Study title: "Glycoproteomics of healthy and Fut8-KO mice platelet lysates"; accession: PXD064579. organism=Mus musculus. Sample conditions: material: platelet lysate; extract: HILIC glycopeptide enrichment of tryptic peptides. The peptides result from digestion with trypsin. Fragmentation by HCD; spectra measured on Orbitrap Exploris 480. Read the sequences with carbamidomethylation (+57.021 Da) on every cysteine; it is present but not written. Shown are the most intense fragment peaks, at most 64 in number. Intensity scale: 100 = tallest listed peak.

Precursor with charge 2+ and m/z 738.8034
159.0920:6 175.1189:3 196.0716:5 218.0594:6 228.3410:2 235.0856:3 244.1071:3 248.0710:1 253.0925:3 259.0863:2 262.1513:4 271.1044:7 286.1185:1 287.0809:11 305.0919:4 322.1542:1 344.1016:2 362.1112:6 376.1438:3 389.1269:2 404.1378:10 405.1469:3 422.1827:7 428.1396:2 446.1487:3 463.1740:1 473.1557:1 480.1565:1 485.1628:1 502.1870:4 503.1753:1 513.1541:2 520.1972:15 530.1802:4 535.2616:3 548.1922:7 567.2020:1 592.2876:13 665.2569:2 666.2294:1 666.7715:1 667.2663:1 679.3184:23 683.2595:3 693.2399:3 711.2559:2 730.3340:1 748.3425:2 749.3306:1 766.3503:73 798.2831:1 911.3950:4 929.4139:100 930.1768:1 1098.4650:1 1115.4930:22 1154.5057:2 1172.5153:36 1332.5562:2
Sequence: GSCGWYSSGLCSR
Assignment confidence: 0.99
Other possibilities: none
Modified residues: only the fixed ones
Formula: C60H89N19O21S2
Cleavages seen: 11 of 12
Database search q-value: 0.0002
Protein: Multimerin-1 (Mmrn1, B2RPV6)
Protein positions: 220-232
Organism: Mus musculus
Observed mass: 1475.592 Da
Stretches of unproven order: G1-S2
Fragment assignments: {"y1": 175.12, "y2": 262.15, "y3": 422.18, "y4": 535.26, "y5": 592.29, "y6": 679.32, "y7": 766.35, "y8": 929.41, "y9": 1115.49, "y10": 1172.52, "y11": 1332.56, "y11^2+": 666.77, "b3": 305.09, "b4": 362.11, "b5": 548.19, "b6": 711.26, "b7": 798.28, "y7-H2O": 748.34, "y7-NH3": 749.33, "y8-H2O": 911.40, "y9-NH3": 1098.47, "y10-H2O": 1154.51, "b3-H2O": 287.08, "b4-H2O": 344.10, "b5-H2O": 530.18, "b6-H2O": 693.24, "a5": 520.20, "a6": 683.26, "int. CG": 218.06, "int. GW": 244.11, "int. SC": 248.07, "int. CGW": 404.14, "int. CGWY": 567.20, "immonium W": 159.09}